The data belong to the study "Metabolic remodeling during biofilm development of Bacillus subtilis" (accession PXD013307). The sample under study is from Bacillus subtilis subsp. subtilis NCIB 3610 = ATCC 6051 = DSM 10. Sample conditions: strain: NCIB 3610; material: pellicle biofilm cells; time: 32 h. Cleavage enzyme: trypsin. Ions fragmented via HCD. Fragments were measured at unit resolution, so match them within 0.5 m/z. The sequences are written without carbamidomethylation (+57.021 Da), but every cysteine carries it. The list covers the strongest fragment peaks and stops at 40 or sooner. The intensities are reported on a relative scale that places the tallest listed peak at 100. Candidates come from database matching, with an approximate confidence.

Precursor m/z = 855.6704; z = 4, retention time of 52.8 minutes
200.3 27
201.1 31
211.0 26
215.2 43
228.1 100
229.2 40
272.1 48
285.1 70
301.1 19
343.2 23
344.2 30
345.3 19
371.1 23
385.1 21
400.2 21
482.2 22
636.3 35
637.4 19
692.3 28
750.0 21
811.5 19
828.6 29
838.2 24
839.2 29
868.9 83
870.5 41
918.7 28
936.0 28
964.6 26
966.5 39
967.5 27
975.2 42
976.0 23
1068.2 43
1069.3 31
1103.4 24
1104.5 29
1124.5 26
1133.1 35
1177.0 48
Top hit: NLGVDVELDNSEWNVYIDKLHSQDYQIGR
Posterior probability: 0.90
Calculated mass: 3418.6430 Da; Species: Bacillus subtilis; Residues whose order the peaks leave open: N1-L2, V4-E12, N14-V15, Y16-L20, S22-D24, Y25-R29
Fragment assignments: b2-17 = 211.0, b2 = 228.1, b3 = 285.1, b5-17 = 482.2, y5 = 636.3, y5 iso1 = 637.4, y14^2 = 868.9, y8 = 966.5, y8 iso1 = 967.5, y16^2 = 975.2, y17^2 = 1068.2, y9 = 1103.4